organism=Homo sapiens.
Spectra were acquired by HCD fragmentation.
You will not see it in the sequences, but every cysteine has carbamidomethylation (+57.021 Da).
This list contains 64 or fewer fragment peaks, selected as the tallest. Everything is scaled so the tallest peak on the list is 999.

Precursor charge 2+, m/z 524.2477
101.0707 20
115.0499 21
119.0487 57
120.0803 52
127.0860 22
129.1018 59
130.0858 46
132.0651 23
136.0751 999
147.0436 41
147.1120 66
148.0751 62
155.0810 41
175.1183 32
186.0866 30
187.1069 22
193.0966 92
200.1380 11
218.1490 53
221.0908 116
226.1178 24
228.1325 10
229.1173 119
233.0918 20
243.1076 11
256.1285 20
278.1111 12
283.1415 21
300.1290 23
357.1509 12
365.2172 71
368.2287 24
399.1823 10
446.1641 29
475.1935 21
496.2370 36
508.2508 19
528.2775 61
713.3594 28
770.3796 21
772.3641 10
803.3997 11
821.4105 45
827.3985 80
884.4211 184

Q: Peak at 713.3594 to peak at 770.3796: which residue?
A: They sit 57.0202 apart, and that matches glycine (G) (residue mass 57.0215).

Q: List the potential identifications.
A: YGGGGQYFAK
Conf.: firm
Alternatives: none

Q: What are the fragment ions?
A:
147.1120  y1
218.1490  y2
365.2172  y3
528.2775  y4
713.3594  y6
770.3796  y7
827.3985  y8
884.4211  y9
221.0908  b2
278.1111  b3
129.1018  y1-H2O
130.0858  y1-NH3
200.1380  y2-H2O
193.0966  a2
115.0499  GG internal
186.0866  GQ internal
243.1076  GGQ internal
300.1290  GGGQ internal
101.0707  Q immonium
120.0803  F immonium
136.0751  Y immonium

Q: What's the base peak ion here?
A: m/z 136.0751 represents Y immonium, namely the immonium ion of tyrosine.

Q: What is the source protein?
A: Heterogeneous nuclear ribonucleoprotein A1 (HNRNPA1, P09651), residues 341 to 350 (other genes whose proteins hold it: 1).

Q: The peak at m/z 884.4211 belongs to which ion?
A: Peak m/z 884.4211 -> y9: the last 9 residues (GGGGQYFAK), charge 1+.

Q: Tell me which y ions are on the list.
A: y1, y2, y3, y4, y6, y7, y8 and y9.